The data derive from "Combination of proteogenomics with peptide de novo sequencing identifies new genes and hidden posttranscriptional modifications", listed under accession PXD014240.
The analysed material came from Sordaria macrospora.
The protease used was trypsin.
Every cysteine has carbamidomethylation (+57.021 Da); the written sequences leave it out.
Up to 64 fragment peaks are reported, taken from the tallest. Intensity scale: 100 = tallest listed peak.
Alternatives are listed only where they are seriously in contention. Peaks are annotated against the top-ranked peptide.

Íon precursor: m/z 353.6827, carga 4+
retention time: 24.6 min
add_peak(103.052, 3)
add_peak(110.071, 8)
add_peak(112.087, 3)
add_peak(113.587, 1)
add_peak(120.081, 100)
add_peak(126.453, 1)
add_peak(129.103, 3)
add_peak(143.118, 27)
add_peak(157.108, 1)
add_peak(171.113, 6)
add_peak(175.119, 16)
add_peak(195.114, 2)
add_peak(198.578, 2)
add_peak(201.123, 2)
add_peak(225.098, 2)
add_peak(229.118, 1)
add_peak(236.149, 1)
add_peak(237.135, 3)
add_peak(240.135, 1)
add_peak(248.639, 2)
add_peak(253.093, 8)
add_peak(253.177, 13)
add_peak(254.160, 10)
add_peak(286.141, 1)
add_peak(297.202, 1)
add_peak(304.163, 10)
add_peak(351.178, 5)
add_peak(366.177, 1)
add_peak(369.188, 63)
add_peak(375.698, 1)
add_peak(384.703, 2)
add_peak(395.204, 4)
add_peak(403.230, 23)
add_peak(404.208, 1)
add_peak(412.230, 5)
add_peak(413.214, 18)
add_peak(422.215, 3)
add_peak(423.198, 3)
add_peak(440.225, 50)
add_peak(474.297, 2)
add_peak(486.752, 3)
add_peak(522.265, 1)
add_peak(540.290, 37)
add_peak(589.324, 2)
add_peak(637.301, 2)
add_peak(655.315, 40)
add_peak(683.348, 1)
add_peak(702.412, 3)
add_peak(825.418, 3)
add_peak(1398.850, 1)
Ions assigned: {"y1 +R": 175.119, "y2 +E": 304.163, "y3 +V": 403.230, "y4 +H": 540.290, "y5 +D": 655.315, "y6 2+ +L": 384.703, "y7 +G": 825.418, "y7 2+": 413.214, "y8 2+ +F": 486.752, "y9 2+ +A": 522.265, "b2 +RP": 254.160, "b3 +D": 369.188, "b4 +A": 440.225, "y1-H2O": 157.108, "y5-H2O": 637.301, "y6-H2O 2+": 375.698, "y7-H2O 2+": 404.208, "b2-H2O": 236.149, "b2-NH3": 237.135, "b3-H2O": 351.178, "b4-H2O": 422.215, "b4-NH3": 423.198, "a4": 412.230, "int(GL-CO)": 143.118, "int(GL)": 171.113, "int(LD-CO)": 201.123, "int(DH-CO)": 225.098, "int(LD)": 229.118, "int(DH)": 253.093, "int(GLD)": 286.141, "int(LDH)": 366.177, "imm. H": 110.071, "imm. R-NH3": 112.087, "imm. F": 120.081}
Peptide candidates:
1. RPDAFGLDHVER [0.99]
Molecular formula: C61H94N20O19; Calculated monoisotopic mass: 1410.7004 Da; Error: +0.9 ppm; Cleavages seen: 10 of 11; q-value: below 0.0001; Protein: Actin patches distal protein 1 (SMACR_07914, A0A8S8ZQ13); Location: 304-315